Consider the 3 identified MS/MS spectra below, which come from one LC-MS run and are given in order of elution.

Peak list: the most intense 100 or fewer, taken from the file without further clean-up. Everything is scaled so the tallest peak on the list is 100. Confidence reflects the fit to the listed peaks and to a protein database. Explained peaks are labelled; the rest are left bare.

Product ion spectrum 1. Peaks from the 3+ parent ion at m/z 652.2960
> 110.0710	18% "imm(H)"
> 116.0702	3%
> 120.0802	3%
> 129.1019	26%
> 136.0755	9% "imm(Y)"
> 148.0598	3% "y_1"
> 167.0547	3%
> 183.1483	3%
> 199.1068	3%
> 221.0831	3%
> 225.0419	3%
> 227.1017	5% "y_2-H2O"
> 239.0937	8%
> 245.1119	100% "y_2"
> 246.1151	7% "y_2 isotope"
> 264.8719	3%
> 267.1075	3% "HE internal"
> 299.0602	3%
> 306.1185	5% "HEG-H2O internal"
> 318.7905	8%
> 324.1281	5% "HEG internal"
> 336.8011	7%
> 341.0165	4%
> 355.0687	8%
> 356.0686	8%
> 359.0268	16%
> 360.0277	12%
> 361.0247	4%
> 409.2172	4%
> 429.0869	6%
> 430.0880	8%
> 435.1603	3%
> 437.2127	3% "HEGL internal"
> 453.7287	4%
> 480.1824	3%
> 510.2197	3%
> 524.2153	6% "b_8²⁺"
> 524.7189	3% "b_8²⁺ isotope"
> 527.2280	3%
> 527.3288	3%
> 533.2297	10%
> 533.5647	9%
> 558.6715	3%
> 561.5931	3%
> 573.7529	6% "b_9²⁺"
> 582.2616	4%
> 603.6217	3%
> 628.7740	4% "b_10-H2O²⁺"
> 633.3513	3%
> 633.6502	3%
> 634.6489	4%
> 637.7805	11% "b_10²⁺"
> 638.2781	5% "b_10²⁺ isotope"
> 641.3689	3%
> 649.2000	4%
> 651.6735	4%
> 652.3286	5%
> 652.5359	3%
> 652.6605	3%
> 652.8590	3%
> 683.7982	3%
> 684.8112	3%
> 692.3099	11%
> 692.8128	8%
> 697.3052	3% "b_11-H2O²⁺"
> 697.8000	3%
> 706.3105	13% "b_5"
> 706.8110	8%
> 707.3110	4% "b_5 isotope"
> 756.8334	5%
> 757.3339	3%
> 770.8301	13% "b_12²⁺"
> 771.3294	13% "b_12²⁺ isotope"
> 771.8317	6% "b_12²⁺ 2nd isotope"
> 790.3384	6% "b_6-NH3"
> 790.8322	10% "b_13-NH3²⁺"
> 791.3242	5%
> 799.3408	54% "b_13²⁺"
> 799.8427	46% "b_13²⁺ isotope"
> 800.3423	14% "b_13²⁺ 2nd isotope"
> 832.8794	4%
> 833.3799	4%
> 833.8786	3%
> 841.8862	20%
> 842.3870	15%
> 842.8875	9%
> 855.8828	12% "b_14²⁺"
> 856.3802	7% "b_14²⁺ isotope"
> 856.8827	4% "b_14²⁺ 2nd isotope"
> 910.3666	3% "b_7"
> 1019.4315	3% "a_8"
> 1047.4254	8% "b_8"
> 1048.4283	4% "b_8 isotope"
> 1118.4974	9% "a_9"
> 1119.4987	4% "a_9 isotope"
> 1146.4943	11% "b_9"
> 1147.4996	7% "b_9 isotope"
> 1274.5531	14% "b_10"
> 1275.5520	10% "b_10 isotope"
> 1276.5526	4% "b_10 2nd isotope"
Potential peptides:
1) EEQRYTCHVQHEGLPE (prob. 99%)
Calculated mass: 1953.8639 Da; Precursor neutral mass: 1953.866 Da; Residues whose order the peaks leave open: E1-Y5, T6-C7, H11-E12

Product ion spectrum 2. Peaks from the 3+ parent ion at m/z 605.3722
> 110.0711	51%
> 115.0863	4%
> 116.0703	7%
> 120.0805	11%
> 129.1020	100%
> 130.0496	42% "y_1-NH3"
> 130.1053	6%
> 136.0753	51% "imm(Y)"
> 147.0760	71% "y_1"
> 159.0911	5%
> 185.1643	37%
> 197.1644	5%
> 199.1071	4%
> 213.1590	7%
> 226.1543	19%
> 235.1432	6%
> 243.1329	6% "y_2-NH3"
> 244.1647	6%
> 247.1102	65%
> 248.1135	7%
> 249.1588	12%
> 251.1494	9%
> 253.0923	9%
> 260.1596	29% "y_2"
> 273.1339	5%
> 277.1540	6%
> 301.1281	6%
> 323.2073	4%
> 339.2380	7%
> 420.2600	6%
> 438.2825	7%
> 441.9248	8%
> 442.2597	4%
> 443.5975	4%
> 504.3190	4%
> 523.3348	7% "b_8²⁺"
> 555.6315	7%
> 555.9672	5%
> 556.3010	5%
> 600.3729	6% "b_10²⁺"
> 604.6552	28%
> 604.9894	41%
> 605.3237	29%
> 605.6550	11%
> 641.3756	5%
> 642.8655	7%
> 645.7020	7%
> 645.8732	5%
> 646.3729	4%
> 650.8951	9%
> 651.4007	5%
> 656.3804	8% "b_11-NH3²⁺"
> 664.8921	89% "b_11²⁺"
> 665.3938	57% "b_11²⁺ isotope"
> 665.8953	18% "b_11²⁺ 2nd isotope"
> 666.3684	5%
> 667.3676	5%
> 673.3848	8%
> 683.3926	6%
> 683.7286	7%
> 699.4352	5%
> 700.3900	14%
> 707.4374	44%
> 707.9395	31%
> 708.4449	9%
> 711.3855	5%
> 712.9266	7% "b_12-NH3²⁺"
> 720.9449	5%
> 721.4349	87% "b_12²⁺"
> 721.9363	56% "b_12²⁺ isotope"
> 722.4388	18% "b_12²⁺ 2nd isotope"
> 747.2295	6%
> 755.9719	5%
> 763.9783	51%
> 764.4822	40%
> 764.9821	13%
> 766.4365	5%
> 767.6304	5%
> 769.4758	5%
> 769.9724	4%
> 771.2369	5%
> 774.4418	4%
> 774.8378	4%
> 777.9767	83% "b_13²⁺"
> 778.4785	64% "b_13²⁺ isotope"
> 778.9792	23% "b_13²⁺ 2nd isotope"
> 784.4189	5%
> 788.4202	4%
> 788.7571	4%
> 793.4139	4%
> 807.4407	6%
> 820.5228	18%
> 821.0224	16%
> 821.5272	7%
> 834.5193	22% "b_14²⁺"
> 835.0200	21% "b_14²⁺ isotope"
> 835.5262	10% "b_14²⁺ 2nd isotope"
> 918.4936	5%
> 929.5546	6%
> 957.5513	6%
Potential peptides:
1) KRRKIVTYPGELLLQ (prob. 90%)
Calculated mass: 1813.0938 Da; Precursor neutral mass: 1813.095 Da; Residues whose order the peaks leave open: K1-Y8, P9-G10

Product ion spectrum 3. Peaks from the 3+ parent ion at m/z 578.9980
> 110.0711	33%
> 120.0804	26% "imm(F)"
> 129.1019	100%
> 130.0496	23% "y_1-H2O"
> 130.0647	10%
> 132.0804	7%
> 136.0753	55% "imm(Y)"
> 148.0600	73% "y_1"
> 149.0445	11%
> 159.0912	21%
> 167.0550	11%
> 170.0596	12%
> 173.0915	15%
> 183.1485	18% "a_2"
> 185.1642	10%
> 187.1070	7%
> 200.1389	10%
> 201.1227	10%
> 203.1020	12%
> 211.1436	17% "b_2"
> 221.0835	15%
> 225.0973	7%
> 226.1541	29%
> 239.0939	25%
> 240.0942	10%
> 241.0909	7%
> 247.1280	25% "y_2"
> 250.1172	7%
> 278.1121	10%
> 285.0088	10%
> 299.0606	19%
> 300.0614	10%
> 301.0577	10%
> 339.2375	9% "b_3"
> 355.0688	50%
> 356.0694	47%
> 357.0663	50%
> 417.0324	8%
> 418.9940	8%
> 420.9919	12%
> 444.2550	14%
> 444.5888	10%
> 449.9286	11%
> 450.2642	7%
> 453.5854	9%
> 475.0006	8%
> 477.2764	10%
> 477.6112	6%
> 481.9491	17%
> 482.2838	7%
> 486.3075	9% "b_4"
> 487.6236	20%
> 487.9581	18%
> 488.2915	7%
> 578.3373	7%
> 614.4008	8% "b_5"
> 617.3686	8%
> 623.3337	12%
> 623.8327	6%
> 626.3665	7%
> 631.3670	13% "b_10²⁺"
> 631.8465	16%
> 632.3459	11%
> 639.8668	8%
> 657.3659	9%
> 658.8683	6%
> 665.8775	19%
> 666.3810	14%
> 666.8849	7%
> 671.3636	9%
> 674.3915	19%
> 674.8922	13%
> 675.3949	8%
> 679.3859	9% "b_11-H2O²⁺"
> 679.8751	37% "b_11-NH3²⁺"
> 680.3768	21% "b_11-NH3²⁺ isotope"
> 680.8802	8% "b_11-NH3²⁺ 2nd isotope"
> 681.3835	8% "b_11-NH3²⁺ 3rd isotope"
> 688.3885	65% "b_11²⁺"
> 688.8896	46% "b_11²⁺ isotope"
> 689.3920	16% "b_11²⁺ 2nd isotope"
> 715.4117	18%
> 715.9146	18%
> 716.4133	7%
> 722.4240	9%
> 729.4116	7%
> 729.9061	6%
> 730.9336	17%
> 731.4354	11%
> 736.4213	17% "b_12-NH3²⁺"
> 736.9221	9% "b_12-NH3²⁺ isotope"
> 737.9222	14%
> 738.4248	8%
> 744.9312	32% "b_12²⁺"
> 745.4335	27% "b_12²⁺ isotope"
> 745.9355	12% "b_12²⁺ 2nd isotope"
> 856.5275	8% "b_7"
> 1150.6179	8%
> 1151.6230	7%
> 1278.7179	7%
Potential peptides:
1) LPKFKLEKNYNLVE (prob. 99%)
Calculated mass: 1733.9716 Da; Precursor neutral mass: 1733.972 Da; Residues whose order the peaks leave open: L1-P2, L6-E7, K8-Y10

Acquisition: Sample: Homo sapiens. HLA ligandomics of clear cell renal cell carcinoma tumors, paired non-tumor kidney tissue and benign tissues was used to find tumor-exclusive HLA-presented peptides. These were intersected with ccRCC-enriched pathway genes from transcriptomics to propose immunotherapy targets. Sample conditions: material: tumor tissue; clinical group: clear cell renal cell carcinoma; extract: HLA class II peptides (Tü39 and L243 immunoprecipitation). No protease was added before measurement. The fragmentation method was HCD, and the measurements were made on LTQ Orbitrap.